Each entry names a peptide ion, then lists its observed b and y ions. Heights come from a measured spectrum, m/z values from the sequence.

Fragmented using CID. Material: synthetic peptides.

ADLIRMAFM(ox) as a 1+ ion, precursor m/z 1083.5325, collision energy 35
413.239 11 b4
569.341 97 b5
700.381 43 b6
771.418 54 b7
784.384 11 y6
897.469 999 y7
918.487 376 b8

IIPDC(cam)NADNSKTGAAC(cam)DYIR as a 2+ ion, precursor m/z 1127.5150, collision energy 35
451.266 60 y3
566.293 10 y4
726.324 20 y5
729.338 10 b14++
797.361 40 y6
868.398 20 y7
899.393 50 b8
908.391 170 y16++
925.420 80 y8
1014.431 999 y18++
1026.467 110 y9
1070.973 20 y19++
1154.562 30 y10
1228.563 10 b11
1241.594 30 y11
1329.610 20 b12
1355.637 90 y12
1457.669 10 b14
1470.664 40 y13
1541.701 20 y14
1803.764 30 b17

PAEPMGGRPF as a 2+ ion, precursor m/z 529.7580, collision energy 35
169.097 120 b2
263.139 70 y2
298.140 380 b3
332.665 70 y6++
381.192 110 y7++
395.193 20 b4
398.692 40 b8++
419.240 20 y3
445.713 40 y8++
447.219 10 b9++
476.262 50 y4
533.283 30 y5
583.254 20 b6
664.324 50 y6
761.376 999 y7
796.377 50 b8
890.419 140 y8
961.456 40 y9

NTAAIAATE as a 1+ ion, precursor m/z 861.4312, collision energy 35
287.135 14 b3
358.172 100 b4
471.256 228 b5
504.266 157 y5
542.293 300 b6
575.304 57 y6
613.330 442 b7
646.341 57 y7
714.378 999 b8
747.388 14 y8